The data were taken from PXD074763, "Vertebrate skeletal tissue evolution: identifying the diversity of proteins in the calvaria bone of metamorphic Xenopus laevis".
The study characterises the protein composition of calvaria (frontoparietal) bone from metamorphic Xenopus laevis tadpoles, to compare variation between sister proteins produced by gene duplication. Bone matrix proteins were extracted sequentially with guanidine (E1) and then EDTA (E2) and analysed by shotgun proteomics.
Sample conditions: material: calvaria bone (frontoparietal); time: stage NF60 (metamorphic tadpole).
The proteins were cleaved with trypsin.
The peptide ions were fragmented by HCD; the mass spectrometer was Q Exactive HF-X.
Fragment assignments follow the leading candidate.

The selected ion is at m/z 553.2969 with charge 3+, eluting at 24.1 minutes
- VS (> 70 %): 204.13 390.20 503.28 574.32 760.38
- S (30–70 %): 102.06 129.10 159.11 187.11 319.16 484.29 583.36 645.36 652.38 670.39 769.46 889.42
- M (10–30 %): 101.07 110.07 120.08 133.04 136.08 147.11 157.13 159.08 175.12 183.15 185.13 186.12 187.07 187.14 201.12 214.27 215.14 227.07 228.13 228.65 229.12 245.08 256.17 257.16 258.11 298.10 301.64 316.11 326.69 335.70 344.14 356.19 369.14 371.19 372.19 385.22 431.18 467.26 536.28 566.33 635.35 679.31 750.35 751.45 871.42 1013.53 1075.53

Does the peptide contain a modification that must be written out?
No, nothing to report.

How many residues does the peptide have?
It contains 16 residues.

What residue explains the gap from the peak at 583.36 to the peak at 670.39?
Observed difference: 87.03. Matching residue: serine (S). Residue mass: 87.03.

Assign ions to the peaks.
390.20 is y4, 503.28 is y5, 204.13 is y2, 574.32 is y6, 760.38 is y8, 319.16 is y3, 652.38 is b6-H2O, 484.29 is b4, 670.39 is b6, 129.10 is y1-H2O, 102.06 is E immonium, 889.42 is y9, 645.36 is y7, 583.36 is b5, 187.11 is y2-NH3, 769.46 is b7, 258.11 is int DAA, 147.11 is y1, 335.70 is b6 2+, 1013.53 is b9, 385.22 is b3, 245.08 is int ED, 871.42 is y9-H2O, 185.13 is int AL, 187.07 is int DA, 326.69 is b6-H2O 2+, 120.08 is b2-H2O 2+, 371.19 is int DAAL, 159.08 is int DA-CO, 372.19 is y4-H2O, 227.07 is int ED-H2O, 298.10 is int EDA-H2O, 467.26 is b4-NH3, 229.12 is int VE, 201.12 is int VE-CO, 1075.53 is y11, 186.12 is y2-H2O, 101.07 is Q immonium, 256.17 is int AAL, 316.11 is int EDA, 356.19 is int QQV, 751.45 is b7-H2O, 566.33 is b5-NH3, 228.13 is int QV, 157.13 is int AL-CO, 431.18 is int SVED, 257.16 is b2, 344.14 is int VED

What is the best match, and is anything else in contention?
KQQVVSVEDAALADGK
Conf.: confident

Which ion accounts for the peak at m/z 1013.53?
m/z 1013.53 is b9: the first 9 residues (KQQVVSVED), charge 1+.

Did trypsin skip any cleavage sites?
1, after K1.

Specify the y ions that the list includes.
y1, y2, y3, y4, y5, y6, y7, y8, y9 and y11.

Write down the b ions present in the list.
b2, b3, b4, b5, b6, b7 and b9.